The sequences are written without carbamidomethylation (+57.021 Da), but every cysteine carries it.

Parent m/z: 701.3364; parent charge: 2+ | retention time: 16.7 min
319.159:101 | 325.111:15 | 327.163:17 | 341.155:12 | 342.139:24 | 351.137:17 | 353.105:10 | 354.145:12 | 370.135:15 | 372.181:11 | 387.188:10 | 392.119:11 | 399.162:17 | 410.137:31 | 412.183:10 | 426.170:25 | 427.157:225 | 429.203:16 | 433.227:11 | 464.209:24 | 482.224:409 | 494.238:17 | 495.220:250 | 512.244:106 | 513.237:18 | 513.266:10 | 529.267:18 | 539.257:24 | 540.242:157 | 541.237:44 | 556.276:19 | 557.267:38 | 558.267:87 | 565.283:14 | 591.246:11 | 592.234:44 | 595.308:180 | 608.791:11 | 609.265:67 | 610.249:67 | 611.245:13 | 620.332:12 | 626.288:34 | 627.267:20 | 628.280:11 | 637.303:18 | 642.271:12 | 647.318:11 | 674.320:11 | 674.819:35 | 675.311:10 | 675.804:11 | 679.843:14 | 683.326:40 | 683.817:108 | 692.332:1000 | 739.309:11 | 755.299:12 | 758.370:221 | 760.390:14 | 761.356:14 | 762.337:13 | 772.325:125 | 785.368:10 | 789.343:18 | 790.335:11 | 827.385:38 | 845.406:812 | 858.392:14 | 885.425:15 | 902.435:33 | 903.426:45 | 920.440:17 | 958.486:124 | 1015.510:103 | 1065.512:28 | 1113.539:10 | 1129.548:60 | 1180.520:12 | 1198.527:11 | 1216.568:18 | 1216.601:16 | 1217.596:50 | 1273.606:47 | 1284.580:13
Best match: QGSNGISYIYDGK
Reliability: 99%
Not ruled out: -
Modifications: none | Elemental formula: C61H92N16O22 | Calculated mass: 1400.6572 Da | Mass error: +0.7 ppm | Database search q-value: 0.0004 | Protein match: Crh-like protein (DAPK24_027260, A0AAV5R6C8) | Position in protein: 309-321 | Protein's organism: Pichia kluyveri | Stretches of unproven order: G12-K13
Assigned peaks: 319.16 y3; 482.22 y4; 595.31 y5; 758.37 y6; 845.41 y7; 958.49 y8; 1015.51 y9; 1129.55 y10; 565.28 y10++; 1216.57 y11; 608.79 y11++; 1273.61 y12; 637.30 y12++; 557.27 b6; 920.44 b9; 1198.53 b11; 464.21 y4-H2O; 827.39 y7-H2O; 556.28 y10-H2O++; 370.14 b4-NH3; 426.17 b5-H2O; 427.16 b5-NH3; 539.26 b6-H2O; 540.24 b6-NH3; 626.29 b7-H2O; 627.27 b7-NH3; 789.34 b8-H2O; 790.34 b8-NH3; 902.44 b9-H2O; 903.43 b9-NH3; 1065.51 b10-H2O; 1180.52 b11-H2O; 529.27 a6; 692.33 parent-H2O++

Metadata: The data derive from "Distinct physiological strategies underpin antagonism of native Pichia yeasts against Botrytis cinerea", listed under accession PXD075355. Organisms in this study: Pichia kudriavzevii and Pichia kluyveri. Tryptic peptides (200 ng) separated on nanoElute C18 column with 20-min gradient; timsTOF Pro 2, DDA-PASEF, m/z 100–1700, label-free; identification with PEAKS. The sample was digested using trypsin. Acquired on timsTOF Pro.